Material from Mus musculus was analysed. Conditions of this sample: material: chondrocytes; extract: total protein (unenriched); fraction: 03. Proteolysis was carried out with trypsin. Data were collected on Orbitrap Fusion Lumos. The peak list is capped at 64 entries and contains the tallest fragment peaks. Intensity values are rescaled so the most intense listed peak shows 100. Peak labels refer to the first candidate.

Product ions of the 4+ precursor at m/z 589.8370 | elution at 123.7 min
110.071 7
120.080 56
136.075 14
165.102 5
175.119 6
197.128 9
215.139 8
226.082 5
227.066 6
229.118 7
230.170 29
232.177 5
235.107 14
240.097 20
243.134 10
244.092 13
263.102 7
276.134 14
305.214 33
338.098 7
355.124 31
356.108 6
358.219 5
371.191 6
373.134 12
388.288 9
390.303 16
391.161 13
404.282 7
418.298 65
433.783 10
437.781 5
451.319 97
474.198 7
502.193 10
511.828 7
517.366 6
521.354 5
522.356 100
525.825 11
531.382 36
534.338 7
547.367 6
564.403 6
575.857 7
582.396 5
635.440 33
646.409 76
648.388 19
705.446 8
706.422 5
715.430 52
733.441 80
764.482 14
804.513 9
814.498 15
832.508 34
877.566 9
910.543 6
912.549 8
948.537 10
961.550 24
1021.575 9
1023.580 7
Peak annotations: 451.319 = y1; 522.356 = y2; 635.440 = y3; 764.482 = y4; 877.566 = y5; 418.298 = b1; 531.382 = b2; 646.409 = b3; 733.441 = b4; 832.508 = b5; 961.550 = b6; 715.430 = b4-H2O; 814.498 = b5-H2O; 390.303 = a1; 705.446 = a4; 804.513 = a5; 215.139 = int(LE-CO); 229.118 = int(LD); 235.107 = int(DF-CO); 243.134 = int(LE); 244.092 = int(QD); 263.102 = int(DF); 276.134 = int(FQ); 355.124 = int(EQD-H2O); 371.191 = int(QLE); 373.134 = int(EQD); 391.161 = int(QDF); 120.080 = Imm-F; 305.214 = tag ion
Proposed sequence: (+304.21)-LLDSVEQDFQLEIAK(+304.21) - 99%
Modified residues: a TMTpro tag on the N-terminus and a TMTpro tag on K15
Monoisotopic mass: 2355.3183 Da
Precursor mass error: +0.3 ppm
Cleavages seen: 11 of 14
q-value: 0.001
Source protein: Twinfilin-2 (Twf2, Q9Z0P5)
Organism: Mus musculus
Observed mass: 2355.319 Da